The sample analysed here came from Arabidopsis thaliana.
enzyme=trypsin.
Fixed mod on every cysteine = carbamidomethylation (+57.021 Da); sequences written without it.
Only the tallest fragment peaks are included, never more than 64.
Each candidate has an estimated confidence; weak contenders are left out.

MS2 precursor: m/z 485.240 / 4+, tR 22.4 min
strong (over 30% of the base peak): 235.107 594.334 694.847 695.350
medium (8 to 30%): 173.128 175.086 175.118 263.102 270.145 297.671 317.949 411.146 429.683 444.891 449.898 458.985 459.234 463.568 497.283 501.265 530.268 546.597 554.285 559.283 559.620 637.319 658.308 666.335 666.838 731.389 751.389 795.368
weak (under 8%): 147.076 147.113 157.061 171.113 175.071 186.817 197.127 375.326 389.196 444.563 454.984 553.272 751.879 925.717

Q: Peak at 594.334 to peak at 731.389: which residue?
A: The step is 137.055; histidine (H) has residue mass 137.059 and matches it.

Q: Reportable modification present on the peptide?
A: None.

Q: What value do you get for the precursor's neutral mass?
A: 1936.931 Da = 4 × (m/z − 1.00728).

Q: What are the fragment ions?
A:
147.08,int SS-CO
157.06,int SS-H2O
171.11,int LG
175.07,int SS
175.12,y1+
235.11,a2+
263.10,b2+
297.67,y5++
444.56,y11+++
463.57,y12+++
497.28,y4+
501.27,y13+++
530.27,y14+++
559.28,y15+++
594.33,y5+
666.34,y11++
666.84,y11++ 13C
694.85,y12++
695.35,y12++ 13C
731.39,y6+
751.39,y13++

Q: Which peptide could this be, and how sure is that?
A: DFSSLGPQTHHHPPPQR
Posterior probability: 99%
Other candidates: none

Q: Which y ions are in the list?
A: y1, y4, y5, y6, y11, y12, y13, y14 and y15.

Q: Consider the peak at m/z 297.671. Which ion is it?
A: m/z 297.671 is due to y5++, that is, the last 5 residues (PPPQR), charge 2+.

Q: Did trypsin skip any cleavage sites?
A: It has none.